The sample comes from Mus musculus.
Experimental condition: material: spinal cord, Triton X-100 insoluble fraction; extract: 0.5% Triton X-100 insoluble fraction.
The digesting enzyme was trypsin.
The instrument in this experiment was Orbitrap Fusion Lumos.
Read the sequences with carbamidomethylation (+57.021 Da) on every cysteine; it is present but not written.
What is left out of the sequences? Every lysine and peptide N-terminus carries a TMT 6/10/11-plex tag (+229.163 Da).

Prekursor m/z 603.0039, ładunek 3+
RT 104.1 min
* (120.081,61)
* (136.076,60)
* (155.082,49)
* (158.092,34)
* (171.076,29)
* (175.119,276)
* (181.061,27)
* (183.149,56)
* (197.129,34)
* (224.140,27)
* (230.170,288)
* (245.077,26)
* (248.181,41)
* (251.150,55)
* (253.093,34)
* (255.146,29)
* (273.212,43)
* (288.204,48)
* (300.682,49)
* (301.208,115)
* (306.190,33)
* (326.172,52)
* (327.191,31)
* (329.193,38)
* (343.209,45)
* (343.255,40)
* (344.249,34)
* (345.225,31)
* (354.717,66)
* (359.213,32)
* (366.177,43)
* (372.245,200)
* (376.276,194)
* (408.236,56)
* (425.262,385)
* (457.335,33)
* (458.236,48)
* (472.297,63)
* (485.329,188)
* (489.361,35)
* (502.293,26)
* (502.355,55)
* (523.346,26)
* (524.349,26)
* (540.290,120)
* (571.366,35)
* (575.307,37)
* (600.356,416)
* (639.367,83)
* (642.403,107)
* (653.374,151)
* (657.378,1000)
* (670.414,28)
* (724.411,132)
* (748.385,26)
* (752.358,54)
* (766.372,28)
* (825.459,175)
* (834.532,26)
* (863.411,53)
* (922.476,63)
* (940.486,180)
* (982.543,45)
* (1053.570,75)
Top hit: AALDGPLDTALDHLR, high
Elemental formula: C76[13C]4H132N21[15N]O25
Monoisotopic mass: 1805.9839 Da
Error: +3.3 ppm
Intensity explained: 73%
Bonds covered: 14 of 14
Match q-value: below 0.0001
Species: Mus musculus
Ion assignments:
155.082	int(GP)
158.092	y1-NH3
175.119	y1
230.170	intact tag
251.150	int(HL)
253.093	int(DH)
273.212	a1
288.204	y2
301.208	b1
326.172	int(PLD)
327.191	y5^2
344.249	a2
366.177	int(LDH)
372.245	b2
408.236	y3-NH3
425.262	y3
457.335	a3
485.329	b3
540.290	y4
600.356	b4
639.367	b5-H2O
653.374	y5
657.378	b5
724.411	y6
825.459	y7
922.476	y8-H2O
940.486	y8
982.543	b8
1053.570	y9